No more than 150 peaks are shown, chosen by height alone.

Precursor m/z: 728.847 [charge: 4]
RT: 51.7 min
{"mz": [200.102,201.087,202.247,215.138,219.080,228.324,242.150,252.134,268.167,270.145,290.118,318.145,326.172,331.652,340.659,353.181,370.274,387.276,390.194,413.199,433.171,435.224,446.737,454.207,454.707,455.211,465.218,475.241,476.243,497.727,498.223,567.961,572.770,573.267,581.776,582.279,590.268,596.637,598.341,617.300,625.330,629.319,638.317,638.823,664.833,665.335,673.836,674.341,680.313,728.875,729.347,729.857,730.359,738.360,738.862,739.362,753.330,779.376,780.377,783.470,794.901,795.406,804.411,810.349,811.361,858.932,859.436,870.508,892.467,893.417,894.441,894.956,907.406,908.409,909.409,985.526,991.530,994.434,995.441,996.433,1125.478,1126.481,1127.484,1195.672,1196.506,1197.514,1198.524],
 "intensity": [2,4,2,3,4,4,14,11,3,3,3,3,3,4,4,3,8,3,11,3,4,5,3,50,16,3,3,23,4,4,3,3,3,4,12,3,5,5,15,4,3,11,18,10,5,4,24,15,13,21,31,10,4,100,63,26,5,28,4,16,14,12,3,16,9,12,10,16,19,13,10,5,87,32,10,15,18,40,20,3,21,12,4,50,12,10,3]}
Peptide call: DRDKTYNPATLAELQAMSPGYDWNR
P(correct): 99%
Mods: none
Chemical formula: C126H190N36O42S
Explained intensity: 73%
Measured neutral mass: 2911.359 Da
Order taken from the database: D1-Y6, P8-T10, W23-R25
Explained peaks: 200.102 internal QA; 201.087 internal AE; 215.138 internal TL; 219.080 internal MS; 242.150 internal LQ; 252.134 internal PAT-H2O; 270.145 internal PAT; 290.118 internal AMS; 318.145 internal PGY; 390.194 b6^2+; 433.171 internal PGYD; 454.207 y7^2+; 454.707 y7^2+ isotope; 455.211 y7^2+ 2nd isotope; 475.241 y3; 476.243 y3 isotope; 497.727 y8^2+; 498.223 b4-NH3; 572.770 b10-H2O^2+; 573.267 b10-NH3^2+; 581.776 b10^2+; 582.279 b10^2+ isotope; 590.268 y4; 596.637 b16^3+; 629.319 b11-H2O^2+; 638.317 b11^2+; 638.823 b11^2+ isotope; 664.833 b12-H2O^2+; 665.335 b12-H2O^2+ isotope; 673.836 b12^2+; 674.341 b12^2+ isotope; 738.360 b13^2+; 738.862 b13^2+ isotope; 739.362 b13^2+ 2nd isotope; 753.330 y5; 779.376 b6; 780.377 b6 isotope; 794.901 b14^2+; 795.406 b14^2+ isotope; 810.349 y6; 858.932 b15^2+; 859.436 b15^2+ isotope; 893.417 b7; 894.441 b16^2+; 907.406 y7; 908.409 y7 isotope; 909.409 y7 2nd isotope; 994.434 y8; 995.441 y8 isotope; 1125.478 y9; 1126.481 y9 isotope; 1127.484 y9 2nd isotope; 1196.506 y10; 1197.514 y10 isotope; 1198.524 y10 2nd isotope

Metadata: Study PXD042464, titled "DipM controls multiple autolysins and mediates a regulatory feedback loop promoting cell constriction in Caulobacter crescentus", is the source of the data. Sample origin: Caulobacter vibrioides. Experimental condition: strain: NA1000 derivative; material: cells; extract: anti-FLAG co-immunoprecipitation after formaldehyde crosslinking. Peptides were generated by digestion with trypsin. The measurements used Q Exactive Plus as the mass spectrometer and HCD for fragmentation.